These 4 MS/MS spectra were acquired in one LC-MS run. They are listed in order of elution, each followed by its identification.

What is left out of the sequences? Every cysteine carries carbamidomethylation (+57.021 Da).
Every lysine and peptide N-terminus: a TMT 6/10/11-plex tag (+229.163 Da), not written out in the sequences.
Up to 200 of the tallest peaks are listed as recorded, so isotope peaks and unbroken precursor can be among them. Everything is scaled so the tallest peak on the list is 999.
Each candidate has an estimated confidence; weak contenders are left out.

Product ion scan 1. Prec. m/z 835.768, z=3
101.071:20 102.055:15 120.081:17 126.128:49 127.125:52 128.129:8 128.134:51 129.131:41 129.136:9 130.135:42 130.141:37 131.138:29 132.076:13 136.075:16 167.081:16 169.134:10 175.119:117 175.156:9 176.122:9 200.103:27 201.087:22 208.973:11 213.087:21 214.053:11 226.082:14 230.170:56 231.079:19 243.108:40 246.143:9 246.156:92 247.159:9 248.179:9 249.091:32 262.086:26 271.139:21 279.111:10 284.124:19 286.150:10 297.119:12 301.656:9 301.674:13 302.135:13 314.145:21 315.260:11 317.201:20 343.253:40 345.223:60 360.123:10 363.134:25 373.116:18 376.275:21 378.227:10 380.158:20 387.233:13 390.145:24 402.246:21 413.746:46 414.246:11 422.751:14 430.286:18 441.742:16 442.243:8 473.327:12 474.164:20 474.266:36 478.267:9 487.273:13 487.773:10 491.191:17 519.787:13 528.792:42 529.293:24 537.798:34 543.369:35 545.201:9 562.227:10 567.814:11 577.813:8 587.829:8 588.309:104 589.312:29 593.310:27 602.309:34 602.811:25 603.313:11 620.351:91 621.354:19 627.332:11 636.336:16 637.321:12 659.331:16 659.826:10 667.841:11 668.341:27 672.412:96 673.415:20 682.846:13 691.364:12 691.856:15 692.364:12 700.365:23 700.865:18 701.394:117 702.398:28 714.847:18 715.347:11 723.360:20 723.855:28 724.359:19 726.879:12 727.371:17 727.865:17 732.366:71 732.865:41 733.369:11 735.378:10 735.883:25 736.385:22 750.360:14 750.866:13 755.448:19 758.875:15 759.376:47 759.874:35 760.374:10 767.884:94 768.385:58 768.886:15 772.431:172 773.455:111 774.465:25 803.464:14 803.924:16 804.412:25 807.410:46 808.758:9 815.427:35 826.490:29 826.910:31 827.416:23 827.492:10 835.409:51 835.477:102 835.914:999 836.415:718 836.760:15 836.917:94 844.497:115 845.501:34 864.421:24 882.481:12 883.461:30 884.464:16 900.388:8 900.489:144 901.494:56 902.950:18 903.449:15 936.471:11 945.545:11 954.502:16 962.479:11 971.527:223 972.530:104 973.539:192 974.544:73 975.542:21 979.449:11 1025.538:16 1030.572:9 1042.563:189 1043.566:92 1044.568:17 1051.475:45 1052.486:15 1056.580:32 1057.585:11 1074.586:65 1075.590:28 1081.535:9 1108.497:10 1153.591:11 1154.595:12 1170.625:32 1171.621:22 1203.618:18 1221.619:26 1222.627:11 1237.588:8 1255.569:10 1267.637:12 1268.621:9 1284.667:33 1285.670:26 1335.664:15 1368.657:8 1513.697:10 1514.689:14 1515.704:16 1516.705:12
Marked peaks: 101.071 Imm-Q; 102.055 Imm-E; 126.128 reporter ion; 127.125 reporter ion; 128.129 reporter ion; 128.134 reporter ion; 129.131 reporter ion; 129.136 reporter ion; 130.135 reporter ion; 130.141 reporter ion; 131.138 reporter ion; 175.119 y1; 176.122 y1 isotope; 200.103 int QA; 201.087 int AE; 230.170 intact tag; 231.079 int TM[+15.9949]-H2O; 243.108 int NQ; 246.156 y2; 247.159 y2 isotope; 249.091 int TM[+15.9949]; 262.086 int M[+15.9949]N; 271.139 int QAA; 284.124 int ETA-H2O; 302.135 int ETA; 314.145 int NQA; 315.260 a1; 343.253 b1; 345.223 y3; 363.134 int TM[+15.9949]N; 390.145 int M[+15.9949]NQ; 430.286 b2; 441.742 y8-H2O++; 442.243 y8-H2O++ isotope; 474.266 y4; 491.191 int TM[+15.9949]NQ; 543.369 b3; 588.309 y5; 589.312 y5 isotope; 672.412 b4; 673.415 b4 isotope; 701.394 y6; 702.398 y6 isotope; 755.448 b5-H2O; 772.431 y7; 773.455 b5; 774.465 b5 isotope; 826.490 b6-H2O; 827.492 b6-H2O isotope; 844.497 b6; 845.501 b6 isotope; 882.481 y8-H2O; 883.461 y8-NH3; 884.464 y8-NH3 isotope; 900.489 y8; 901.494 y8 isotope; 945.545 a7; 954.502 y9-NH3; 971.527 y9; 972.530 y9 isotope; 973.539 b7; 974.544 b7 isotope; 975.542 b7 2nd isotope; 1025.538 y10-NH3; 1042.563 y10; 1043.566 y10 isotope; 1044.568 y10 2nd isotope; 1056.580 b8-H2O; 1057.585 b8-H2O isotope; 1074.586 b8; 1075.590 b8 isotope; 1153.591 y11-NH3; 1154.595 y11-NH3 isotope; 1170.625 y11; 1171.621 y11 isotope; 1203.618 b9-H2O; 1221.619 b9; 1222.627 b9 isotope; 1267.637 y12-NH3; 1284.667 y12; 1285.670 y12 isotope; 1335.664 b10
ID: ISIETAETM[+15.9949]NQAAQALNEVAR
Conf.: 99%
Calculated monoisotopic mass: 2504.2744 Da
Another precursor seems to contribute: SFEVDEDGFLQR, 2+, precursor 835.92. Ions: 593.310 b3; 620.351 y5; 735.378 y6; 807.410 b5; 864.421 y7; 979.449 y8; 1051.475 b7; 1108.497 b8; 1255.569 b9; 1368.657 b10

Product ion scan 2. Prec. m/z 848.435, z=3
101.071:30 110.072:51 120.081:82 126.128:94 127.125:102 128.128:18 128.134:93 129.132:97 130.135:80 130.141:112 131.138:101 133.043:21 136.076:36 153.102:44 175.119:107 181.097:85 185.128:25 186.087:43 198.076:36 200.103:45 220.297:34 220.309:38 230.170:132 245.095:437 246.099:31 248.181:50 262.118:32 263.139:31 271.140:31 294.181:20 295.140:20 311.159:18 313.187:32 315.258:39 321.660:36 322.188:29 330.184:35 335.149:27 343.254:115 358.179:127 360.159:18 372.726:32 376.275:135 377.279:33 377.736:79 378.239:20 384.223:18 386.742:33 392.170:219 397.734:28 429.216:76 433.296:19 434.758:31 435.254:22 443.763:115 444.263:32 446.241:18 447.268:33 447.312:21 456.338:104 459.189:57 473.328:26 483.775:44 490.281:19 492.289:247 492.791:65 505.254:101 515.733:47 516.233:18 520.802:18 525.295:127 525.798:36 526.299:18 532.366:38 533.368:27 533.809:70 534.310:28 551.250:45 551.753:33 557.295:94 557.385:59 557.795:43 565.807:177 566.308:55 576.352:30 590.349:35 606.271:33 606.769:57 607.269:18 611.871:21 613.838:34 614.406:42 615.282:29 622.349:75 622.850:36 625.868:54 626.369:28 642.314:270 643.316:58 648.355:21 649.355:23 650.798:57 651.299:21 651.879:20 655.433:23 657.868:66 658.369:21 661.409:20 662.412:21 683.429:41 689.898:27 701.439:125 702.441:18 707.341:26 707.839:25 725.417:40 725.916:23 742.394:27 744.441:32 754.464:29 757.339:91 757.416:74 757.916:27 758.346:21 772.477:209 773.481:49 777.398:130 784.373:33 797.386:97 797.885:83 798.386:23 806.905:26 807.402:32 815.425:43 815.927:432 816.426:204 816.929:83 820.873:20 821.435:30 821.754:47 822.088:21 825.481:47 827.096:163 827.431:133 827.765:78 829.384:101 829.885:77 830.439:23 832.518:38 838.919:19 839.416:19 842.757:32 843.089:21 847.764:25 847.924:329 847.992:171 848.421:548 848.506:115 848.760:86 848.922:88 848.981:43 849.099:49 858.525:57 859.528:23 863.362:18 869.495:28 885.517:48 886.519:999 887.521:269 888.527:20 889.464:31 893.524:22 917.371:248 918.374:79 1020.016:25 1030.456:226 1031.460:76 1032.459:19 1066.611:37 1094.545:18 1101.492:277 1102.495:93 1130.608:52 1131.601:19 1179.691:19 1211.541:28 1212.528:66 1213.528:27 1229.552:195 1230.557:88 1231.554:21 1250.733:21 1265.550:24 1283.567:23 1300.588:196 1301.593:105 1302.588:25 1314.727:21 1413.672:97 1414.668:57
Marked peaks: 101.071 Imm-Q; 110.072 Imm-H; 126.128 reporter ion; 127.125 reporter ion; 128.128 reporter ion; 128.134 reporter ion; 129.132 reporter ion; 130.135 reporter ion; 130.141 reporter ion; 131.138 reporter ion; 133.043 Imm-C(cam); 175.119 y1; 185.128 int LA; 186.087 int AN; 200.103 int AQ; 230.170 intact tag; 245.095 int PM[+15.9949]; 246.099 int PM[+15.9949] isotope; 271.140 int AQA; 313.187 int LAQ; 315.258 a1; 321.660 y5++; 335.149 y2; 343.254 b1; 358.179 int PM[+15.9949]L; 384.223 int LAQA; 392.170 y3; 429.216 int PM[+15.9949]LA; 456.338 b2; 459.189 y7++; 505.254 y4; 515.733 y8++; 516.233 y8++ isotope; 551.250 y9++; 551.753 y9++ isotope; 557.385 b3; 606.271 y10-H2O++; 606.769 y10-NH3++; 607.269 y10-NH3++ isotope; 614.406 b4; 615.282 y10++; 642.314 y5; 643.316 y5 isotope; 650.798 y11++; 651.299 y11++ isotope; 683.429 b5-H2O; 701.439 b5; 702.441 b5 isotope; 707.341 y12++; 707.839 y12++ isotope; 754.464 b6-H2O; 757.339 y6; 758.346 y6 isotope; 772.477 b6; 773.481 b6 isotope; 797.386 y14-CH4SO++; 797.885 y14-CH4SO++ isotope; 798.386 y14-CH4SO++ 2nd isotope; 820.873 y14-NH3++; 827.096 precursor-CH4SO+++; 827.431 precursor-CH4SO+++ isotope; 827.765 precursor-CH4SO+++ 2nd isotope; 829.384 y14++; 829.885 y14++ isotope; 842.757 precursor-NH3+++; 843.089 precursor-NH3+++ isotope; 858.525 a7; 859.528 a7 isotope; 869.495 b7-NH3; 886.519 b7; 887.521 b7 isotope; 888.527 b7 2nd isotope; 917.371 y7; 918.374 y7 isotope; 1020.016 b17++; 1030.456 y8; 1031.460 y8 isotope; 1032.459 y8 2nd isotope; 1066.611 b9-CH4SO; 1101.492 y9; 1102.495 y9 isotope; 1130.608 b9; 1179.691 b10-CH4SO; 1211.541 y10-H2O; 1212.528 y10-NH3; 1213.528 y10-NH3 isotope; 1229.552 y10; 1230.557 y10 isotope; 1231.554 y10 2nd isotope; 1250.733 b11-CH4SO; 1283.567 y11-NH3; 1300.588 y11; 1301.593 y11 isotope; 1302.588 y11 2nd isotope; 1314.727 b11; 1413.672 y12; 1414.668 y12 isotope
ID: IITGSANPM[+15.9949]LAQAICDHLGCR
Conf.: 99%
Calculated monoisotopic mass: 2542.2657 Da; Protein: Ribose-phosphate pyrophosphokinase (prs, A0A6P1ZM53); Organism: Oceanidesulfovibrio marinus

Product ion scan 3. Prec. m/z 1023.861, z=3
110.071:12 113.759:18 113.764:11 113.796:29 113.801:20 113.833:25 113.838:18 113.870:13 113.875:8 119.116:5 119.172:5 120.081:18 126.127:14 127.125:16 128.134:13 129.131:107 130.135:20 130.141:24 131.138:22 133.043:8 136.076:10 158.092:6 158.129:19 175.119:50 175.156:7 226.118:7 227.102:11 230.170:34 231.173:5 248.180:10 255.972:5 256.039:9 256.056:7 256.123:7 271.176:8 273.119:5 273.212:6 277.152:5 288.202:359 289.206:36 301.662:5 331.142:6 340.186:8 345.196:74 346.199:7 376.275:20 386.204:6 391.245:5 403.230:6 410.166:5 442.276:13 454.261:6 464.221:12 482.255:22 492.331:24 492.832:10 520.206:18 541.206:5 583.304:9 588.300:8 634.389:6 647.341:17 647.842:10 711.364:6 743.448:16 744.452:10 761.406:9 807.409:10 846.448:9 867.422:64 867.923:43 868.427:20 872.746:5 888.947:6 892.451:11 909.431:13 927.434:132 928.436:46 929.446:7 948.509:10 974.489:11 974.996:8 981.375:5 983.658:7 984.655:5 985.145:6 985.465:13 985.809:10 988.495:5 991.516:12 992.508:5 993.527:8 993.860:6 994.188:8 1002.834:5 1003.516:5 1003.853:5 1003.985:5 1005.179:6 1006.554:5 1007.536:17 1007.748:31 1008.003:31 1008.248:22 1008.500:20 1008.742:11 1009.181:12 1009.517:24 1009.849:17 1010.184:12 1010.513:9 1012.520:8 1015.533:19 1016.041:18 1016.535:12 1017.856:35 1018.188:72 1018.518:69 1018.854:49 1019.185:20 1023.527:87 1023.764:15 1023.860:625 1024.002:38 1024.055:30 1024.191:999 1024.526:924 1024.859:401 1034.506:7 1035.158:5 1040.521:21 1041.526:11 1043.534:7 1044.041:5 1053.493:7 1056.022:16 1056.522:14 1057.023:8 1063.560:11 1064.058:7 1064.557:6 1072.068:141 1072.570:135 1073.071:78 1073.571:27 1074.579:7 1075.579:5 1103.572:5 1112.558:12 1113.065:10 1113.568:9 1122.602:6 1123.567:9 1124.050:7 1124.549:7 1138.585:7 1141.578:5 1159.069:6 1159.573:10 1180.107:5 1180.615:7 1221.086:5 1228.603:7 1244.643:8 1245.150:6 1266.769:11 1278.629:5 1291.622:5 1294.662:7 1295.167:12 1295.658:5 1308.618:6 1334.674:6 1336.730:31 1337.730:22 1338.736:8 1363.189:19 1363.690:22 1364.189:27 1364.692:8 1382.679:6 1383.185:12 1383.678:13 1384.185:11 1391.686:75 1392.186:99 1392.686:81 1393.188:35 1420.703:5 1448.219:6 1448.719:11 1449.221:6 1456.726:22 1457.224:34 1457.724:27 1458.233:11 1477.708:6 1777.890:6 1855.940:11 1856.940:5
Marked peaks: 110.071 Imm-H; 126.127 reporter ion; 127.125 reporter ion; 128.134 reporter ion; 129.131 reporter ion; 130.135 reporter ion; 130.141 reporter ion; 131.138 reporter ion; 133.043 Imm-C(cam); 136.076 Imm-Y; 158.092 y1-NH3; 175.119 y1; 230.170 intact tag; 231.173 intact tag isotope; 271.176 y2-NH3; 288.202 y2; 289.206 y2 isotope; 331.142 int IGC; 345.196 b1; 346.199 b1 isotope; 386.204 y3-NH3; 403.230 y3; 454.261 a2; 464.221 b6++; 482.255 b2; 583.304 b3; 647.341 b9++; 647.842 b9++ isotope; 711.364 b4; 846.448 y7; 867.422 b13++; 867.923 b13++ isotope; 868.427 b13++ 2nd isotope; 888.947 y15++; 909.431 b6-H2O; 927.434 b6; 928.436 b6 isotope; 929.446 b6 2nd isotope; 974.489 b15++; 974.996 b15++ isotope; 1012.520 a7; 1015.533 y17++; 1016.041 y17++ isotope; 1016.535 y17++ 2nd isotope; 1017.856 precursor-H2O+++; 1018.188 precursor-NH3+++; 1018.518 precursor-NH3+++ isotope; 1018.854 precursor-NH3+++ 2nd isotope; 1019.185 precursor-NH3+++ 3rd isotope; 1023.860 precursor+++; 1024.191 precursor+++ isotope; 1024.526 precursor+++ 2nd isotope; 1024.859 precursor+++ 3rd isotope; 1040.521 b7; 1041.526 b7 isotope; 1056.022 b16++; 1056.522 b16++ isotope; 1057.023 b16++ 2nd isotope; 1063.560 y18-NH3++; 1064.058 y18-NH3++ isotope; 1064.557 y18-NH3++ 2nd isotope; 1072.068 y18++; 1072.570 y18++ isotope; 1073.071 y18++ 2nd isotope; 1073.571 y18++ 3rd isotope; 1112.558 b17++; 1113.065 b17++ isotope; 1113.568 b17++ 2nd isotope; 1122.602 y9; 1180.107 y20++; 1180.615 y20++ isotope; 1221.086 b19++; 1294.662 y22++; 1295.167 y22++ isotope; 1295.658 y22++ 2nd isotope; 1336.730 y11; 1337.730 y11 isotope; 1338.736 y11 2nd isotope; 1363.189 y23++; 1363.690 y23++ isotope; 1364.189 y23++ 2nd isotope; 1364.692 y23++ 3rd isotope; 1382.679 b22-H2O++; 1383.185 b22-NH3++; 1383.678 b22-NH3++ isotope; 1384.185 b22-NH3++ 2nd isotope; 1391.686 b22++; 1392.186 b22++ isotope; 1392.686 b22++ 2nd isotope; 1393.188 b22++ 3rd isotope; 1448.219 b23++; 1448.719 b23++ isotope; 1449.221 b23++ 2nd isotope
ID: DHTQTDIPRPNNDTLYIGCLLDLR
Conf.: 99%
Calculated monoisotopic mass: 3068.5552 Da

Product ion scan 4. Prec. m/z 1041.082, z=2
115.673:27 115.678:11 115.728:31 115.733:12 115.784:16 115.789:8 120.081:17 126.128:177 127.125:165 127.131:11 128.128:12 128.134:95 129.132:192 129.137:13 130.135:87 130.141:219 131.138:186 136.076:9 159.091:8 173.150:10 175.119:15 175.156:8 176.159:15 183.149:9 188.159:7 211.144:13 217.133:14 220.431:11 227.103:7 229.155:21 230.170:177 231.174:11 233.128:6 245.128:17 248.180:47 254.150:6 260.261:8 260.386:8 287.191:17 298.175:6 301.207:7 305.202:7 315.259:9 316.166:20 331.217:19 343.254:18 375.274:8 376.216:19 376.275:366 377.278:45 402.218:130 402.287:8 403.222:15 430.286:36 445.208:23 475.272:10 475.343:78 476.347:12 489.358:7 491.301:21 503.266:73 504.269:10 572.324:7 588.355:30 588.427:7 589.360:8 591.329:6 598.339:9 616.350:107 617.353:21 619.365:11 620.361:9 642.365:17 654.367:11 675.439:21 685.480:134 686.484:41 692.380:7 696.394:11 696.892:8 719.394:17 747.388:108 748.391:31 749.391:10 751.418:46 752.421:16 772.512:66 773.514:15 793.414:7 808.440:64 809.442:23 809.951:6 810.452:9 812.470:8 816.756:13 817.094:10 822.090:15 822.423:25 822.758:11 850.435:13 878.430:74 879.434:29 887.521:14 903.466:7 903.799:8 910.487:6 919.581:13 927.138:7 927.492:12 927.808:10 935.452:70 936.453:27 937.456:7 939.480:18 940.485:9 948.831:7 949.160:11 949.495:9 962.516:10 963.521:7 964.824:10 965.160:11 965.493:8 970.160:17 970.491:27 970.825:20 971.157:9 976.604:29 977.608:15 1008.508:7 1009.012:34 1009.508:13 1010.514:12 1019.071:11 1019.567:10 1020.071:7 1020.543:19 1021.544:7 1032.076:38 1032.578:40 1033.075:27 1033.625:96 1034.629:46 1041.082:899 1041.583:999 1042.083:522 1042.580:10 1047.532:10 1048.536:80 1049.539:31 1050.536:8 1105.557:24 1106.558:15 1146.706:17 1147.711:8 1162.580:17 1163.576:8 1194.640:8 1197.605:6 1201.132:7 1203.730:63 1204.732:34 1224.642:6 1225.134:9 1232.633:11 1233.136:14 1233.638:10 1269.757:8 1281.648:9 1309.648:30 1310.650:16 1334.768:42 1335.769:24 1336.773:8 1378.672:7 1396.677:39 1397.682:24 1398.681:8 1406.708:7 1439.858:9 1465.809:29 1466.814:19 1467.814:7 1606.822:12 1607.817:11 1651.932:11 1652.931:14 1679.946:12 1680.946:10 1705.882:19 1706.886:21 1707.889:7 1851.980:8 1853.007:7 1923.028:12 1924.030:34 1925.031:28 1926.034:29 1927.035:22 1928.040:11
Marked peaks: 120.081 Imm-F; 126.128 reporter ion; 127.125 reporter ion; 127.131 reporter ion; 128.128 reporter ion; 128.134 reporter ion; 129.132 reporter ion; 129.137 reporter ion; 130.135 reporter ion; 130.141 reporter ion; 131.138 reporter ion; 136.076 Imm-Y; 159.091 Imm-W; 230.170 intact tag; 231.174 intact tag isotope; 315.259 a1; 343.254 b1; 376.275 y1; 377.278 y1 isotope; 489.358 y2; 619.365 b3; 675.439 y3; 887.521 y5; 910.487 b5; 949.495 b6-H2O; 1032.076 precursor-H2O++; 1032.578 precursor-H2O++ isotope; 1033.075 precursor-H2O++ 2nd isotope; 1041.082 precursor++; 1041.583 precursor++ isotope; 1042.083 precursor++ 2nd isotope; 1042.580 precursor++ 3rd isotope; 1194.640 b8; 1406.708 b10; 1705.882 b12; 1706.886 b12 isotope; 1707.889 b12 2nd isotope
ID: LFEQYGLNPDWLK
Conf.: 85%
Alternatives: something else (15%)
Calculated monoisotopic mass: 2080.1399 Da; Protein: Helix-turn-helix transcriptional regulator (DQK91_01655, A0A6P1ZLK0); Organism: Oceanidesulfovibrio marinus

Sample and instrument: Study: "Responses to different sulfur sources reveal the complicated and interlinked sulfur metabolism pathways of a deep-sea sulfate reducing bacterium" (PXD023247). The origin of the sample is Oceanidesulfovibrio marinus. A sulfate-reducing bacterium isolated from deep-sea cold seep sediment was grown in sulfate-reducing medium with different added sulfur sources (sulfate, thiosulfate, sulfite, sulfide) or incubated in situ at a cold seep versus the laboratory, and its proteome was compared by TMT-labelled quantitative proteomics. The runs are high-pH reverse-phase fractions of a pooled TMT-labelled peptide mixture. Experimental condition: run type: fraction series; strain: CS1; material: cells. The peptides result from digestion with trypsin. Instrument: Q Exactive Plus, HCD.